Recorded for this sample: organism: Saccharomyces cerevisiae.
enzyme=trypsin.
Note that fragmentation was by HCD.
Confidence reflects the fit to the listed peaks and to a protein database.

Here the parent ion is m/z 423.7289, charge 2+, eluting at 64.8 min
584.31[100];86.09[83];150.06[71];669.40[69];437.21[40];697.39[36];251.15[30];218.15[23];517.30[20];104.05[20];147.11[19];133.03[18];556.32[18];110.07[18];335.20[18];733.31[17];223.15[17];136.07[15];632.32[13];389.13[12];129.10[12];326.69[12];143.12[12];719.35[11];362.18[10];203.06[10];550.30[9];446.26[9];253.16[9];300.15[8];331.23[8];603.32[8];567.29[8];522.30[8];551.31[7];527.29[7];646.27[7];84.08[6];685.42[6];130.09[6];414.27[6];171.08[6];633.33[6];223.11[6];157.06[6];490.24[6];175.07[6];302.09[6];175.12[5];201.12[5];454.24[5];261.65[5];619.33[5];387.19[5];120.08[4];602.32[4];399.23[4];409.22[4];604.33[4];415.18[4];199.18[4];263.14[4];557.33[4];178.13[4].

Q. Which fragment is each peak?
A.
imm(L/I)	86.09
imm(M)	104.05
y1	150.06
b2-NH3	253.16
y2	263.14
b3	399.23
b4	527.29
a5	556.32
b5-NH3	567.29
b5	584.31
a6	669.40
b6	697.39

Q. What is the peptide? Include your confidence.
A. LREQGLM (0.85)